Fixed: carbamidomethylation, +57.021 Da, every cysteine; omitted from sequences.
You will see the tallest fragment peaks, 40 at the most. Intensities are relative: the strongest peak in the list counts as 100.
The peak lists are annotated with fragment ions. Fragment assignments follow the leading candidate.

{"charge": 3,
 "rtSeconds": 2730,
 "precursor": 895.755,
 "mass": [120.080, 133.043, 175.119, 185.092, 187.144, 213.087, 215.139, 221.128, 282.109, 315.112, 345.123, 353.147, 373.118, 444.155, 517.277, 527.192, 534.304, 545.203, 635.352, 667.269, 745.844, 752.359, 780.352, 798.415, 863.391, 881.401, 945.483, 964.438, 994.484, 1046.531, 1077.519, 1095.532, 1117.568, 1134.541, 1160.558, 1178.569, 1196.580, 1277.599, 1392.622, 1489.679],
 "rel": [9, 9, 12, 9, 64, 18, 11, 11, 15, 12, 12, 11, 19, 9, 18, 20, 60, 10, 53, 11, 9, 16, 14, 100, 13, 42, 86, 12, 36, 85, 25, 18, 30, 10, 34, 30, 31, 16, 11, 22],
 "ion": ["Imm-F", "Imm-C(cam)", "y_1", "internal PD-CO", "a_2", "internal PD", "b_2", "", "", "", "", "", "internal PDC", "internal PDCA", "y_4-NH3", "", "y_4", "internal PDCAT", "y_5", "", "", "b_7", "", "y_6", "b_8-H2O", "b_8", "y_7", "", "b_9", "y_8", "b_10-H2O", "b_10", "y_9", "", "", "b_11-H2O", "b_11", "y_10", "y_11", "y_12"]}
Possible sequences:
* TIGDVEHELTTPDCATFYTPVYR 0.99
PTMs: only the fixed ones; Molecular formula: C119H177N29O40S; Theoretical neutral mass: 2684.2428 Da; Matched intensity: 83%; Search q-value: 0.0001; Measured neutral mass: 2684.243 Da; Order not fixed by the main ion series: T1-I2, G3-H7, P20-Y22

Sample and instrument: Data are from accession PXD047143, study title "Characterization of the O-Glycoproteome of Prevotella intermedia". This sample is of Prevotella intermedia ATCC 25611 = DSM 20706 origin. The sample: strain: ATCC 25611. For digestion, trypsin was used. Measurements were performed with Orbitrap Fusion Lumos as the instrument.